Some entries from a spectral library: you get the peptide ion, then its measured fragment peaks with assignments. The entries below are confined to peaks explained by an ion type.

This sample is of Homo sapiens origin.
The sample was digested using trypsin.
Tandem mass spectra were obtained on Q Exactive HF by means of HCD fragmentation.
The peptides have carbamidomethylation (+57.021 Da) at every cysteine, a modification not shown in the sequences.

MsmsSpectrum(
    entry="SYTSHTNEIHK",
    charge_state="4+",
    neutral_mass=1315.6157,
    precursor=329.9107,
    peak_mz=[129.102,130.086,136.075,147.112,161.091,189.086,197.102,199.131,223.107,225.097,239.113,251.102,251.148,254.647,266.160,284.171,308.135,326.145,345.139,380.190,387.161,397.254,430.721,439.724,474.235,482.199,483.243,508.286,526.295,640.335,723.375,741.388],
    rel=[17,15,100,12,5,3,4,4,96,24,4,3,9,4,21,24,7,7,4,4,5,6,7,10,7,5,7,4,3,6,5,12],
    ann=["y_1-H2O","y_1-NH3","imm Y","y_1","TS-CO internal","TS internal","SH-CO internal","y_3++","a_2","SH internal","HT internal","b_2","IH internal","y_4-H2O++","y_2-H2O","y_2","TSH-H2O internal","TSH internal","TNE internal","EIH internal","b_7-H2O++","y_3","y_7-H2O++","y_7++","y_8-H2O++","HTNE internal","y_8++","y_4-H2O","y_4","y_5","y_6-H2O","y_6"]
)
Est. probability: 99%